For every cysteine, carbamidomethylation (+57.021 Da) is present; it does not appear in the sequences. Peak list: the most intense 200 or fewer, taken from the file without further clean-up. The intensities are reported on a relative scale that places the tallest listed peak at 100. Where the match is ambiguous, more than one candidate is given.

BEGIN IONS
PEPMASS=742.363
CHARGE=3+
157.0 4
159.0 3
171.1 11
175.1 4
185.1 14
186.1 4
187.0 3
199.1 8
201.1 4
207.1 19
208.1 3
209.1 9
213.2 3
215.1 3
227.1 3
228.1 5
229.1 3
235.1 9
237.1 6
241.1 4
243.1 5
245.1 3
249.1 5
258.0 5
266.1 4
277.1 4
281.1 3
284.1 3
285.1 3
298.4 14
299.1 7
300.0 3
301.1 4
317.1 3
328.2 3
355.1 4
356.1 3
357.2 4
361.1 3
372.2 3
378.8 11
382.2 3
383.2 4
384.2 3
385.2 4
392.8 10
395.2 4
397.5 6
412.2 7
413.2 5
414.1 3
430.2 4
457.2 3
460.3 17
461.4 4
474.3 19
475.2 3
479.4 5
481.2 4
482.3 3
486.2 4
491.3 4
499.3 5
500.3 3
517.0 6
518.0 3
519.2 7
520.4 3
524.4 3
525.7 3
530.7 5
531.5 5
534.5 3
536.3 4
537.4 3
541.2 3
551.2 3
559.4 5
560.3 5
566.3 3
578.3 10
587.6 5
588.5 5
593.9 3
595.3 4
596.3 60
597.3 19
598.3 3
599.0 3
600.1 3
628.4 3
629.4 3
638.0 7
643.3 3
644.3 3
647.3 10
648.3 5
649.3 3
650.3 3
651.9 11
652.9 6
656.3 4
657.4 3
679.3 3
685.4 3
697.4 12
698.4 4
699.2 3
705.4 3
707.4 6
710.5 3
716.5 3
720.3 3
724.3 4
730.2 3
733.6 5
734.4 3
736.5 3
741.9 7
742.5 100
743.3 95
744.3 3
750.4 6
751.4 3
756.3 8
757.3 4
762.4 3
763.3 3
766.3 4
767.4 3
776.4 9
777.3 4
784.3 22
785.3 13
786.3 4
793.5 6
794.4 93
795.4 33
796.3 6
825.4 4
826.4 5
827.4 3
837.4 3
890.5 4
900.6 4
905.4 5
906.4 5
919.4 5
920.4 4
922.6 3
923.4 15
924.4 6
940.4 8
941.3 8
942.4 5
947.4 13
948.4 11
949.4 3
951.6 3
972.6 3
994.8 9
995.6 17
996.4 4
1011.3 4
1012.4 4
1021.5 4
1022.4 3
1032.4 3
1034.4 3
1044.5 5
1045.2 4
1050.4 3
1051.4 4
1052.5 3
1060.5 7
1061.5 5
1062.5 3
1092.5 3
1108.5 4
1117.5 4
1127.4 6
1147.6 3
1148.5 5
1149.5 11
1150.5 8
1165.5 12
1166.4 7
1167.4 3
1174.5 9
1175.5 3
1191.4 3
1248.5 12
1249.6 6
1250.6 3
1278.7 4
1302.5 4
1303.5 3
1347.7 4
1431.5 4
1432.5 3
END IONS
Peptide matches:
1. SFFHQHYLGGQEPTPSNIR(+10) | 99%
Mods: a heavy SILAC label on R19 | Molecular formula: C94[13C]6H143N25[15N]4O29 | Backbone bonds with an ion: 16 of 18 | Species: Homo sapiens | Measured neutral mass: 2224.067 Da
Fragment ions: 185.1 = y1, 207.1 = a2, 235.1 = b2, 382.2 = b3, 392.8 = b6^2, 412.2 = y3, 474.3 = b7^2, 499.3 = y4, 519.2 = b4, 578.3 = y5-H2O, 596.3 = y5, 597.3 = y5 13C, 647.3 = b5, 651.9 = b11^2, 697.4 = y6, 698.4 = y6 13C, 776.4 = y7-H2O, 784.3 = b6, 785.3 = b6 13C, 794.4 = y7, 795.4 = y7 13C, 923.4 = y8, 924.4 = y8 13C, 947.4 = b7, 1060.5 = b8, 1061.5 = b8 13C, 1117.5 = b9, 1165.5 = y11, 1166.4 = y11 13C, 1174.5 = b10, 1175.5 = b10 13C, 1278.7 = y12, 1302.5 = b11, 1303.5 = b11 13C, 1431.5 = b12, 1432.5 = b12 13C

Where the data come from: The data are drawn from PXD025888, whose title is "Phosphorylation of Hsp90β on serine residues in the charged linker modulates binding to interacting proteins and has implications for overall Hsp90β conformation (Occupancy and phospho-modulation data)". The sample analysed here came from Homo sapiens. Instrument of acquisition: Orbitrap Fusion. Fragment m/z values are accurate only to about 0.5.